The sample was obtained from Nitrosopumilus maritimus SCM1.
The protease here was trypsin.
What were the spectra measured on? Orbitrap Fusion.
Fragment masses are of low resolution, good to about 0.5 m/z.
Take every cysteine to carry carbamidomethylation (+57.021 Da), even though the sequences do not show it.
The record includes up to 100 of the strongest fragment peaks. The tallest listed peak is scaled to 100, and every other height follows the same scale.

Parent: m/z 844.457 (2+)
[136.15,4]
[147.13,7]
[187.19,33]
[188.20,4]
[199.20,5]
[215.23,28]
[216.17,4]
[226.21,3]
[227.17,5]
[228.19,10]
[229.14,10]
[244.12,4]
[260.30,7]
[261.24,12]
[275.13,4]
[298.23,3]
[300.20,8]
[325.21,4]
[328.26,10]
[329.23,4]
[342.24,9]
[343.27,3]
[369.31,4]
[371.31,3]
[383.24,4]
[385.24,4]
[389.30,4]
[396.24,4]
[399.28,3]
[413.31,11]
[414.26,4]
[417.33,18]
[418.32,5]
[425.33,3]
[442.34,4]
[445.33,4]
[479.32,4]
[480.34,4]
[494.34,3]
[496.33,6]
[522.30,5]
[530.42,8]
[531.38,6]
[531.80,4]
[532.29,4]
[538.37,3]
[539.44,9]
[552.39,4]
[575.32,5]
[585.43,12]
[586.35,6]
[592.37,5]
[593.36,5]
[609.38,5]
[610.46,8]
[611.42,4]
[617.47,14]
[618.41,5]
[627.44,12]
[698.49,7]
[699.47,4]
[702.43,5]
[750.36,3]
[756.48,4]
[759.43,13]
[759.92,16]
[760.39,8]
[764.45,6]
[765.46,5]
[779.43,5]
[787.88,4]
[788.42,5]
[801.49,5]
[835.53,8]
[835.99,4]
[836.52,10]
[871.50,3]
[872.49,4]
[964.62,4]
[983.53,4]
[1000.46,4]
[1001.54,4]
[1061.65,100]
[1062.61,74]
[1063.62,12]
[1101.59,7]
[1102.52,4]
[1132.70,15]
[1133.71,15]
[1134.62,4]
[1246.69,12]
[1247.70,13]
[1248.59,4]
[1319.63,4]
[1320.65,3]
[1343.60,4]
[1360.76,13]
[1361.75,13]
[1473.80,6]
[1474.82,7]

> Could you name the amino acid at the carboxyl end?
Lysine, i.e. K.

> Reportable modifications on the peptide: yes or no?
No modification to report.

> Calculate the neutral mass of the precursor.
The m/z less the proton mass (1.00728), all multiplied by 2, is 1686.899 Da.

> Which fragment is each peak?
147.13: y1 | 187.19: a2 | 215.23: b2 | 261.24: y2 | 328.26: b3 | 342.24: y3-H2O | 399.28: y4-H2O | 417.33: y4 | 425.33: b4-NH3 | 442.34: b4 | 530.42: y5 | 538.37: b5-H2O | 539.44: b5-NH3 | 609.38: b6-H2O | 610.46: b6-NH3 | 611.42: b6-NH3 isotope | 617.47: y6 | 618.41: y6 isotope | 627.44: b6 | 764.45: y7 | 836.52: b8-NH3 | 964.62: y9 | 1061.65: y10 | 1062.61: y10 isotope | 1132.70: y11 | 1246.69: y12 | 1360.76: y13 | 1361.75: y13 isotope | 1473.80: y14 | 1474.82: y14 isotope

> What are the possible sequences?
TILNNAPEAFSLGVNK
Estimated probability: 0.99

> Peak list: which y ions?
y1, y2, y4, y5, y6, y7, y9, y10, y11, y12, y13 and y14.

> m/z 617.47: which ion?
The ion y6 accounts for m/z 617.47: the last 6 residues (SLGVNK), charge 1+.

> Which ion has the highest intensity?
m/z 1061.65 is labelled y10, which refers to the last 10 residues (PEAFSLGVNK), charge 1+.

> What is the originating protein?
NHL repeat containing protein (Nmar_0477, A9A187), residues 373 to 388.